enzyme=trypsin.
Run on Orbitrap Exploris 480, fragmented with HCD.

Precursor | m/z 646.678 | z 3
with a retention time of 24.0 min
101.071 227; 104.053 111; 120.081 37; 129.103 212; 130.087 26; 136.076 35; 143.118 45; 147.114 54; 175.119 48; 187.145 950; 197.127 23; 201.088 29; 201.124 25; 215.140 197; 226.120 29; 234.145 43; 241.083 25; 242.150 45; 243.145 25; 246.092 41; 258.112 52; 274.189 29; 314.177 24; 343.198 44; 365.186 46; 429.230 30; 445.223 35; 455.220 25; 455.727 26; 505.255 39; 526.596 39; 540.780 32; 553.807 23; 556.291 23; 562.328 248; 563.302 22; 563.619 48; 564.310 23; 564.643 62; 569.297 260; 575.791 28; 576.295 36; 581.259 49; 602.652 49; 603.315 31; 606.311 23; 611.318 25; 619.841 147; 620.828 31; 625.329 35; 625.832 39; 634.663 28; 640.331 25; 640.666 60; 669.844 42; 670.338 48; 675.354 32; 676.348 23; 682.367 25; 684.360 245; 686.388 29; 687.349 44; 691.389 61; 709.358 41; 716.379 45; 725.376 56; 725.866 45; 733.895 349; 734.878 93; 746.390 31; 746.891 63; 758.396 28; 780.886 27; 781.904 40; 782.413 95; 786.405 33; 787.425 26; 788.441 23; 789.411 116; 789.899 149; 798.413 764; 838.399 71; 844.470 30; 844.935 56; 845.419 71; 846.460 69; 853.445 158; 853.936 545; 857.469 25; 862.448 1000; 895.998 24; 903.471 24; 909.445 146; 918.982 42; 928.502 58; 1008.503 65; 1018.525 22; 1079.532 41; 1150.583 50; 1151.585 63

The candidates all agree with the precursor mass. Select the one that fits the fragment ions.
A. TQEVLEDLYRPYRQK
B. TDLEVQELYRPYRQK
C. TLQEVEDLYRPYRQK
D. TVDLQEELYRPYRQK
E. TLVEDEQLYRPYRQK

Final answer: C, TLQEVEDLYRPYRQK.

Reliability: high
Interpreted peaks:
101.071	Imm-Q
129.103	y1-18
130.087	y1-17
136.076	Imm-Y
147.114	y1
187.145	a2
197.127	b2-18
215.140	b2
242.150	int. LQ
258.112	int. QE
343.198	b3
455.220	b4-17
553.807	y8-17^2
562.328	y8^2
611.318	y9-17^2
619.841	y9^2
640.666	p-18^3
675.354	y10-18^2
684.360	y10^2
691.389	y5
725.376	y11-17^2
733.895	y11^2
789.411	y12-18^2
789.899	y12-17^2
798.413	y12^2
853.445	y13-18^2
853.936	y13-17^2
862.448	y13^2
918.982	y14^2
Further peaks fit a co-eluting peptide: MNKAELVAAVAEKTDMSK [z=3] - y2 234.145, b2 246.092, y3 365.186, b4 445.223, y5 581.259, b6 687.349, y6 709.358, y7 838.399, y8 909.445, b9 928.502, y9 1008.503, y11 1150.583